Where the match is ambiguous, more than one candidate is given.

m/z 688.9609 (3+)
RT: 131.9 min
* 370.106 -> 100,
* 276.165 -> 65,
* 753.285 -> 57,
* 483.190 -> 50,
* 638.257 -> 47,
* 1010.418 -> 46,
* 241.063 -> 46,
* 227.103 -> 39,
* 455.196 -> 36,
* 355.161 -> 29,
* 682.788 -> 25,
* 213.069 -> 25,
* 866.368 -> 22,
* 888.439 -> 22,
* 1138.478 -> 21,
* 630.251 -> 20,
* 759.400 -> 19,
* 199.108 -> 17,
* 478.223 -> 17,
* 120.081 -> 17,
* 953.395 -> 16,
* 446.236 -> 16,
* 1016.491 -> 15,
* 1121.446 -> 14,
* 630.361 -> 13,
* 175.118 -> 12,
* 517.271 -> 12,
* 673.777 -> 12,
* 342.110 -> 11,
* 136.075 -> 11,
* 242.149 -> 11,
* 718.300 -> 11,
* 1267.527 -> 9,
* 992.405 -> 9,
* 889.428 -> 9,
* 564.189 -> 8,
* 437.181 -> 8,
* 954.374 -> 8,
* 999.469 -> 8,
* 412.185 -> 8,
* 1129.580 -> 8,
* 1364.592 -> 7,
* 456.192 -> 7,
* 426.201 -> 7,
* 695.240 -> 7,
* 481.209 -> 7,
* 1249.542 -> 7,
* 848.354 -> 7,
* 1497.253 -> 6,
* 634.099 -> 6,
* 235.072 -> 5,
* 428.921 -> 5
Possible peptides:
#1 C[Pyro-carbamidomethyl]PELFAPEQGSLDC[Carbamidomethyl]SDTR (prob. 75%)
Observed mass: 2063.861 Da
Peak labels:
175.118 → y1+
276.165 → y2+
478.223 → y4+
638.257 → y5+
753.285 → y6+
866.368 → y7+
953.395 → y8+
1010.418 → y9+
1138.478 → y10+
1267.527 → y11+
682.788 → y12++
718.300 → y13++
241.063 → b2+
370.106 → b3+
483.190 → b4+
630.251 → b5+
848.354 → y7-H2O+
992.405 → y9-H2O+
1121.446 → y10-NH3+
673.777 → y12-H2O++
213.069 → a2+
342.110 → a3+
455.196 → a4+
199.108 → int(PE-CO)
227.103 → int(PE)
355.161 → int(PEQ)
412.185 → int(PEQG)
120.081 → imm. F

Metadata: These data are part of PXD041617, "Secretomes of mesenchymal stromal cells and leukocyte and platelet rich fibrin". The specimen is from Homo sapiens. Recorded for this sample: material: L-PRF conditioned medium; extract: conditioned medium, 3 kDa ultrafiltration. The peptides come from proteins digested with trypsin. Fragment spectra were generated by HCD and measured on LTQ Orbitrap Elite.